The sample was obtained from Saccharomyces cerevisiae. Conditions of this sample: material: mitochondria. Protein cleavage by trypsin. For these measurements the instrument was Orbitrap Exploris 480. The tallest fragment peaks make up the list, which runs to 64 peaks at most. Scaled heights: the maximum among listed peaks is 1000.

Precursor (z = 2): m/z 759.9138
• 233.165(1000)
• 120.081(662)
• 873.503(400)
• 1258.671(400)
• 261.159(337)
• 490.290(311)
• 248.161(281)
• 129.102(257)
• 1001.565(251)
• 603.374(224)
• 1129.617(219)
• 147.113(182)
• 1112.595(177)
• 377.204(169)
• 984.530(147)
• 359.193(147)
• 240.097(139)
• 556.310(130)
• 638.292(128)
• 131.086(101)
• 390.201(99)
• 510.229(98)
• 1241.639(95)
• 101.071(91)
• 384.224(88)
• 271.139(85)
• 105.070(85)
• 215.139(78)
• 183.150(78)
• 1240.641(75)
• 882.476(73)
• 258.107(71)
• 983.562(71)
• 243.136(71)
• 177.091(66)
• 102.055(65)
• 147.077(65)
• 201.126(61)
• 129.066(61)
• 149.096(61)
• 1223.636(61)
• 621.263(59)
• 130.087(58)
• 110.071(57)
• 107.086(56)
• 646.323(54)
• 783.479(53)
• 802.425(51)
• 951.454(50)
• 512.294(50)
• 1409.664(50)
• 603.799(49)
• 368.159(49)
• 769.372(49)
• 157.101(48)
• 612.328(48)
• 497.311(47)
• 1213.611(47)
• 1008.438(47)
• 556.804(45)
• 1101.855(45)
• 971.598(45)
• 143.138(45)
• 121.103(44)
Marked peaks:
mz,ion
147.113,y1+
248.161,y2+
377.204,y3+
490.290,y4+
603.374,y5+
873.503,y7+
1001.565,y8+
1129.617,y9+
1258.671,y10+
261.159,b2+
390.201,b3+
646.323,b5+
129.102,y1-H2O+
130.087,y1-NH3+
359.193,y3-H2O+
983.562,y8-H2O+
984.530,y8-NH3+
1112.595,y9-NH3+
556.310,y9-H2O++
556.804,y9-NH3++
1241.639,y10-NH3+
233.165,a2+
215.139,internal LE-CO
240.097,internal EQ-H2O
243.136,internal LE
258.107,internal EQ
271.139,internal NK[Formyl]
384.224,internal NK[Formyl]L
497.311,internal NK[Formyl]LL
101.071,Imm-Q
102.055,Imm-E
120.081,Imm-F
Top hit: FLEQQNK[Formyl]LLETK
Estimated probability: 90%
PTMs: formylation on K7; Chemical formula: C68H111N17O22; Bonds covered: 9 of 11; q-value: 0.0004; Observed mass: 1517.813 Da; Residues the ladder does not order: F1-L2, N6-K7